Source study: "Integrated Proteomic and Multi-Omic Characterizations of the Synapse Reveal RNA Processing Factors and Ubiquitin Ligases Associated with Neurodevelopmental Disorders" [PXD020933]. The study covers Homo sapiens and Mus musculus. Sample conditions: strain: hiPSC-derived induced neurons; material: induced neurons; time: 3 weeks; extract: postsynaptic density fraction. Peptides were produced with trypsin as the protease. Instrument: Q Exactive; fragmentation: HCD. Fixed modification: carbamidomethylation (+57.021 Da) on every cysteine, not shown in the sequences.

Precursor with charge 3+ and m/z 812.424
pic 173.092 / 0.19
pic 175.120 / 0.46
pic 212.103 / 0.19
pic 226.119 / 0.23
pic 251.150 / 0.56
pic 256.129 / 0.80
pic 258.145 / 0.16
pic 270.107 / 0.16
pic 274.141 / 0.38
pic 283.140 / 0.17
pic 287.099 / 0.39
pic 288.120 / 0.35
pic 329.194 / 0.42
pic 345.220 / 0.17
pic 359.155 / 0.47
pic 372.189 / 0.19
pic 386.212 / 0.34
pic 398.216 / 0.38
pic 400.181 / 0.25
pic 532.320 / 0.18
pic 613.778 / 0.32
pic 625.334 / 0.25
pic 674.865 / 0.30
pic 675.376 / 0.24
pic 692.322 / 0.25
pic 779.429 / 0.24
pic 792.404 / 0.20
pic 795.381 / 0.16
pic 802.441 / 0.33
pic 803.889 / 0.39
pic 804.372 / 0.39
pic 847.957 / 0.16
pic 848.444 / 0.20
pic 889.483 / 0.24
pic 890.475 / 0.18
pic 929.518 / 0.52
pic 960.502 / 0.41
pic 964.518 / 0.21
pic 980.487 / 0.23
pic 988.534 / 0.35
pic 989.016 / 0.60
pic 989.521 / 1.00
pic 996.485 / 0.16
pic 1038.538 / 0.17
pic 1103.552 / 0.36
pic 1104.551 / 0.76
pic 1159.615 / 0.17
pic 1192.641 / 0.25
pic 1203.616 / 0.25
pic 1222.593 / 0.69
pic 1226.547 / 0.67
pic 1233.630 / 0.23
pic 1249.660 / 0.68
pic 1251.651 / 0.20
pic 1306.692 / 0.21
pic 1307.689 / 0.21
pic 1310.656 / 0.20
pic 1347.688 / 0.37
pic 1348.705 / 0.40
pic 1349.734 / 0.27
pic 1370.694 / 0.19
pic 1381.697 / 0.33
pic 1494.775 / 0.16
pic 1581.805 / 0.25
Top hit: ATDAVGPQLSLANCYEVLSAAKR with an M+1 precursor
Confidence: 90%
Mods: only the fixed ones | Chemical formula: C104H172N30O35S | Monoisotopic mass: 2433.2322 Da | Share of listed intensity explained: 26% | Bonds covered: 12 of 22 | Measured neutral mass: 2434.250 Da (M+1 peak) | Order not shown by the fragments: A1-T2, P7-Q8, N13-L18, S19-K22
Fragment annotation:
173.092  b2
175.120  y1
270.107  b3-H2O
283.140  int. GPQ
288.120  b3
359.155  b4
532.320  y5
847.957  y15(2+)
960.502  y17(2+)
980.487  y18-NH3(2+)
989.016  y18(2+)
989.521  y18(2+) isotope
1038.538  y19(2+)
1310.656  y11
1381.697  y12
1494.775  y13
1581.805  y14